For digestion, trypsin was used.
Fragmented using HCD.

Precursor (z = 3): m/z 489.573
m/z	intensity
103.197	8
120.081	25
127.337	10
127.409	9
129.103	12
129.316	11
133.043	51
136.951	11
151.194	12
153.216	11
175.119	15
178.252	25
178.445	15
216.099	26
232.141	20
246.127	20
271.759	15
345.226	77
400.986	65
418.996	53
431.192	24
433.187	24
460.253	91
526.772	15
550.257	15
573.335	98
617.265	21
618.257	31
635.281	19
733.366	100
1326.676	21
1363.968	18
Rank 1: TNTNFGVC[+57.0215]LDLGR
Conf.: high, 99%
Alternative assignments: nothing close
Molecular formula: C61H99N19O21S; Matched intensity: 62%; Backbone bonds with an ion: 9 of 12; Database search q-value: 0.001; Organism: Bos taurus; Termini: one end was not made by the enzyme; Order not fixed by the main ion series: T1-N2, T3-N4, F5-G6
Peak assignments: 120.081 is F immonium, 133.043 is C(cam) immonium, 175.119 is y1, 216.099 is b2, 232.141 is y2, 345.226 is y3, 431.192 is b4, 460.253 is y4, 573.335 is y5, 617.265 is b6-H2O, 618.257 is b6-NH3, 635.281 is b6, 733.366 is y6